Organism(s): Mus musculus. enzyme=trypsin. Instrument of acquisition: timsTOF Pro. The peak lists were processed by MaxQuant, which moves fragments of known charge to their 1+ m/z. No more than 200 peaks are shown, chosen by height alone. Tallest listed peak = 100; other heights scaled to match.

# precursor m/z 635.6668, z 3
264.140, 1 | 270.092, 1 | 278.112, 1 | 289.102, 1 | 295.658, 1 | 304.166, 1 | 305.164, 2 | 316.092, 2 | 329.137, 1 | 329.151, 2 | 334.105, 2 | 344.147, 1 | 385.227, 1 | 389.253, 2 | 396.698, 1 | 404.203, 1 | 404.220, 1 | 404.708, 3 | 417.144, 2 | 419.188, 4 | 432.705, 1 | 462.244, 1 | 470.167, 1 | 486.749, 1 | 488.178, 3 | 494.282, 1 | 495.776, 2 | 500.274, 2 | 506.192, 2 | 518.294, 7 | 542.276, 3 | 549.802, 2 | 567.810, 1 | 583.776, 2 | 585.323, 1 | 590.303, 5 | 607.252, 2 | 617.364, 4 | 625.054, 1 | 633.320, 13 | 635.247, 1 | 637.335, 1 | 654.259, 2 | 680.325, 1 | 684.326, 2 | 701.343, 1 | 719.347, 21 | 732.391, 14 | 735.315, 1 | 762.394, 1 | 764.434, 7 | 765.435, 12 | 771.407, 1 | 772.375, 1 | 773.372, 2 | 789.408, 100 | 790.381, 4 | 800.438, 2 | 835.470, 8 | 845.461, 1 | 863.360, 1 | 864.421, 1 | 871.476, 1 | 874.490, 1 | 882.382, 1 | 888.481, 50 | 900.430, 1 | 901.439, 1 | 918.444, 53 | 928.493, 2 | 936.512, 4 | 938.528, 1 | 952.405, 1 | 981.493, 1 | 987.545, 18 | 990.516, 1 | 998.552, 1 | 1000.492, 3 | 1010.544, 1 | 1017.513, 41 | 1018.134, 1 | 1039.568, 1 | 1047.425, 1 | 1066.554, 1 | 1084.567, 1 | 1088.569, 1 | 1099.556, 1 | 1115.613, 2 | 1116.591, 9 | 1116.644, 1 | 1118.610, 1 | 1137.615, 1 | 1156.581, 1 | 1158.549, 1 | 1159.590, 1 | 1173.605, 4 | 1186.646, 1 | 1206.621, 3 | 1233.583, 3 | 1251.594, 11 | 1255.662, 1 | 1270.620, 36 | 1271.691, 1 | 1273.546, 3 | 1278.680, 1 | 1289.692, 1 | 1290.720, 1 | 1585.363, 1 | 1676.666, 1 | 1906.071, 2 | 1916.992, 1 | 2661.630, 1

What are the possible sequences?
HPQVQEAQVVGVK[hydroxyisobutyryl]DER
Confidence: 90%

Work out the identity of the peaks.
295.658 [b5^2], 304.166 [y2], 419.188 [y3], 462.244 [b4], 494.282 [y8^2], 549.802 [y9-NH3^2], 585.323 [y10-NH3^2], 590.303 [b5], 633.320 [y4], 701.343 [b6-H2O], 719.347 [b6], 732.391 [y5], 762.394 [a7], 771.407 [y6-H2O], 772.375 [b7-H2O], 773.372 [b7-NH3], 789.408 [y6], 790.381 [b7], 888.481 [y7], 900.430 [b8-H2O], 918.444 [b8], 987.545 [y8], 1000.492 [b9-NH3], 1017.513 [b9], 1099.556 [b10-NH3], 1115.613 [y9], 1116.591 [b10], 1156.581 [b11-NH3], 1173.605 [b11], 1186.646 [y10], 1255.662 [b12-NH3]

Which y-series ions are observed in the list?
y2, y3, y4, y5, y6, y7, y8, y9 and y10.

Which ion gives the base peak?
m/z 789.408, ion y6, the last 6 residues (GVKDER), charge 1+.

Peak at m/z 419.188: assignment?
mz=419.188; ion=y3; description=the last 3 residues (DER), charge 1+

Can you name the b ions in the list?
b4, b5, b6, b7, b8, b9, b10 and b11.